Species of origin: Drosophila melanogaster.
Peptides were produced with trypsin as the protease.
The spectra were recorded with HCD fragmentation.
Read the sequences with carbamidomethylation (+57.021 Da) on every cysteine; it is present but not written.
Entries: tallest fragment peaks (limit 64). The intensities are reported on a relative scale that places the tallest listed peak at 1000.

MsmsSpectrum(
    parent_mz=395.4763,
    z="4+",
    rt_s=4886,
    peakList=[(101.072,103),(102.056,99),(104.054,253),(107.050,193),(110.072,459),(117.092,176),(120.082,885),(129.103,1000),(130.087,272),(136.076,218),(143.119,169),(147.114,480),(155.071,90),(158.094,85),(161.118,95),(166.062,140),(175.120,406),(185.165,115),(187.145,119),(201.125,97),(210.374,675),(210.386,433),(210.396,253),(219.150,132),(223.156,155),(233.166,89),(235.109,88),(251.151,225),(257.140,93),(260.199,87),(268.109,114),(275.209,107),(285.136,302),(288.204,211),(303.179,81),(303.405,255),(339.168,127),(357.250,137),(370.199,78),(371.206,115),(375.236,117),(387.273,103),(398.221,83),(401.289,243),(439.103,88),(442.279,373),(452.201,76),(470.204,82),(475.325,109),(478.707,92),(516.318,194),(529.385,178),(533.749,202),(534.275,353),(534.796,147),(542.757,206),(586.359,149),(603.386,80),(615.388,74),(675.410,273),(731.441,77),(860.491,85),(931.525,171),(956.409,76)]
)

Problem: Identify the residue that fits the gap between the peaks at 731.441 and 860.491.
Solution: Between the peaks lies a gap of 129.050, matching glutamate (E), for which the residue mass is 129.043.

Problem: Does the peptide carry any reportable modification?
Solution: No reportable modification.

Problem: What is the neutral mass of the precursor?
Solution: It is 1577.876 Da, since (m/z − 1.00728) × 4 gives that value.

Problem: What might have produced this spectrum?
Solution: IFHIHAESDKLLR (prob. 99%)

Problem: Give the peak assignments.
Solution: E immonium = 102.06; H immonium = 110.07; F immonium = 120.08; y1-NH3 = 158.09; y1 = 175.12; a2 = 233.17; y2 = 288.20; b3 = 398.22; y3 = 401.29; y4 = 529.39; y9 2+ = 534.80; y6 = 731.44; y7 = 860.49; y8 = 931.53

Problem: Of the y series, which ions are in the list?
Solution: y1, y2, y3, y4, y6, y7, y8 and y9.